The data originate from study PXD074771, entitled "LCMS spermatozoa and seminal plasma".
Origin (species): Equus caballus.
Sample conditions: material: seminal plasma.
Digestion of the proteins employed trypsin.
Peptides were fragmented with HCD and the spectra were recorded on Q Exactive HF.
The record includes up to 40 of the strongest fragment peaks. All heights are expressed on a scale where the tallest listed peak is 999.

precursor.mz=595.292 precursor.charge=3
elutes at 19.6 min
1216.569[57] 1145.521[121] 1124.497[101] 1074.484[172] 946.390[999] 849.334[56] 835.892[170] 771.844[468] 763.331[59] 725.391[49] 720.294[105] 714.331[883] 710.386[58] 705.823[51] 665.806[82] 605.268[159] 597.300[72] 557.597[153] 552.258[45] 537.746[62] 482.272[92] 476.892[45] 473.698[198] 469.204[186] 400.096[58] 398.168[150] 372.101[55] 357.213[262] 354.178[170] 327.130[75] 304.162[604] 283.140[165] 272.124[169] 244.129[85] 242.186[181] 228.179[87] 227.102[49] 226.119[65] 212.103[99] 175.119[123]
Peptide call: IKDPNAAKPEDWDER (99%)
Modified residues: none | Formula: C77H118N22O27 | Theoretical neutral mass: 1782.8537 Da | Stretches of unproven order: W12-D13
Annotation:
y7 946.390
y12^2 714.331
y2 304.162
y13^2 771.844
b3 357.213
y7^2 473.698
b2 242.186
y8 1074.484
y14^2 835.892
internal PNAA 354.178
internal PNA 283.140
y4 605.268
y14^3 557.597
internal DPNA 398.168
y1 175.119
y9 1145.521
y5 720.294
internal PN 212.103
internal PNAAK 482.272
internal KD 244.129
y11^2 665.806
internal DPN 327.130
y8^2 537.746
y13-17^2 763.331
b7 710.386
y10 1216.569
y6 849.334
y12-17^2 705.823
internal PE 227.102